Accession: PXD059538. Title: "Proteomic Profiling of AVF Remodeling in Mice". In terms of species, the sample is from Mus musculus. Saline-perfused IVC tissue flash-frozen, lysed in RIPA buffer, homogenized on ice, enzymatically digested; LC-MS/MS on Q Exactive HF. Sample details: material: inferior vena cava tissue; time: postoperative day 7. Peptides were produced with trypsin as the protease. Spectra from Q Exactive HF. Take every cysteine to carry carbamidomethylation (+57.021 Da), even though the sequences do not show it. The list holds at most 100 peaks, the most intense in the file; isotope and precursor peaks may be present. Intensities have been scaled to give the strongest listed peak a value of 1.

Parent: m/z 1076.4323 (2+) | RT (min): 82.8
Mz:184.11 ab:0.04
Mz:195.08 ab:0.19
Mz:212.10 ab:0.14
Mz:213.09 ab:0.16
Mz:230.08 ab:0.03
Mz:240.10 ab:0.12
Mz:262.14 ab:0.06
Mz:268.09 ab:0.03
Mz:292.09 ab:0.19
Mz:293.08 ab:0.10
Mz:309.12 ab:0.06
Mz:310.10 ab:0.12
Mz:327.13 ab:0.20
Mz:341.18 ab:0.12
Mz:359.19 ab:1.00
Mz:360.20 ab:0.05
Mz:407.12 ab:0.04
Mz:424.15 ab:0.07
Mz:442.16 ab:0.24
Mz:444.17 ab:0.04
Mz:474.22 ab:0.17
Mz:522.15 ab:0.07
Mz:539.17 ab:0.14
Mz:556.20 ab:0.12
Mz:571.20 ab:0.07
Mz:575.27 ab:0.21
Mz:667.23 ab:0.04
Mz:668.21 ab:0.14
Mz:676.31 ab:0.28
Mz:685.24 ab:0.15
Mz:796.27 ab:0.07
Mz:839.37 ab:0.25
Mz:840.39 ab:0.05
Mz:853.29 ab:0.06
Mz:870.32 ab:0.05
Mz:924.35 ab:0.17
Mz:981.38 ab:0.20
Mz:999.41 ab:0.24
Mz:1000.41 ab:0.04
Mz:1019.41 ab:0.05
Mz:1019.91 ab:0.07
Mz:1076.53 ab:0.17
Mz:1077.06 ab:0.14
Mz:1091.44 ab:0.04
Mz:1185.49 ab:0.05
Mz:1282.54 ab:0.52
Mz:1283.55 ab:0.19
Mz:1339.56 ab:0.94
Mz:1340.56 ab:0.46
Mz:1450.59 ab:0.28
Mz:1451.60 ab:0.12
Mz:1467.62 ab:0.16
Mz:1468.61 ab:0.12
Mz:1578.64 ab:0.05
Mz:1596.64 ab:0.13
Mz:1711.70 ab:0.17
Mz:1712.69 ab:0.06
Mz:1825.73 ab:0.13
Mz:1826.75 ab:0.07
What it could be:
1. NPDNDEQGPWCYTTDPDK | confident
Mods: only the fixed ones
Elemental formula: C90H126N24O36S
Mass error: +0.6 ppm
Explained intensity: 85%
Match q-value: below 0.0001
Protein: Plasminogen (Plg, P20918)
Protein positions: 154-171
Protein's organism: Mus musculus
Neutral mass: 2150.850 Da
Residues whose order the peaks leave open: D17-K18
Marked peaks: 184.11 is a2, 195.08 is b2-NH3, 212.10 is b2, 213.09 is internal PD, 230.08 is internal DN, 262.14 is y2, 309.12 is b3-H2O, 310.10 is b3-NH3, 327.13 is b3, 341.18 is y3-H2O, 359.19 is y3, 360.20 is y3 13C, 424.15 is b4-NH3, 442.16 is internal PDND, 444.17 is internal PWC, 474.22 is y4, 539.17 is b5-NH3, 556.20 is b5, 571.20 is internal PDNDE, 575.27 is y5, 667.23 is b6-H2O, 668.21 is b6-NH3, 676.31 is y6, 685.24 is b6, 796.27 is b7-NH3, 839.37 is y7, 853.29 is b8-NH3, 870.32 is b8, 999.41 is y8, 1000.41 is y8 13C, 1019.41 is y17^2, 1019.91 is y17^2 13C, 1185.49 is y9, 1282.54 is y10, 1283.55 is y10 13C, 1339.56 is y11, 1340.56 is y11 13C, 1450.59 is y12-NH3, 1451.60 is y12-NH3 13C, 1467.62 is y12, 1468.61 is y12 13C, 1578.64 is y13-H2O, 1596.64 is y13, 1711.70 is y14, 1825.73 is y15